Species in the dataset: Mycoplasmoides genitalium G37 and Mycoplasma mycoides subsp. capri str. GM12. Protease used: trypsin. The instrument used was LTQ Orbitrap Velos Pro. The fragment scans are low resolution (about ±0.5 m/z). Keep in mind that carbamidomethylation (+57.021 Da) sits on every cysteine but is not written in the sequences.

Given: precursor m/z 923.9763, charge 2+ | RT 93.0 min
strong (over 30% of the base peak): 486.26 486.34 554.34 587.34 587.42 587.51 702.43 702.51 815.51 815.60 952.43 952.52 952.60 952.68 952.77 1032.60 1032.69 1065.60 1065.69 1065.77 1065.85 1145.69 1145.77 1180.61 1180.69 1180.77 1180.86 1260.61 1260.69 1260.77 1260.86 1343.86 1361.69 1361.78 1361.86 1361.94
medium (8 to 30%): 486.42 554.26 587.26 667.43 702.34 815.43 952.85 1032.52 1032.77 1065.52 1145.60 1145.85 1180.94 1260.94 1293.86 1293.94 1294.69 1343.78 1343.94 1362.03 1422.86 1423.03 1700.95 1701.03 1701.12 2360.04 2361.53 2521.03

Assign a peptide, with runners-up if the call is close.
(pyro)-QAIEELDIHLDTPIEK
Probability correct: 99%
Alternative assignments: none found

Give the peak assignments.
952.60  y8
1260.77  b11
1180.77  y10
1065.69  y9
587.42  y5
1361.86  b12
1032.60  b9
1145.69  b10
486.34  y4
702.43  y6
815.51  y7
554.34  b5
1700.95  b15
1422.86  y12
1343.78  b12-18
1293.86  y11
667.43  b6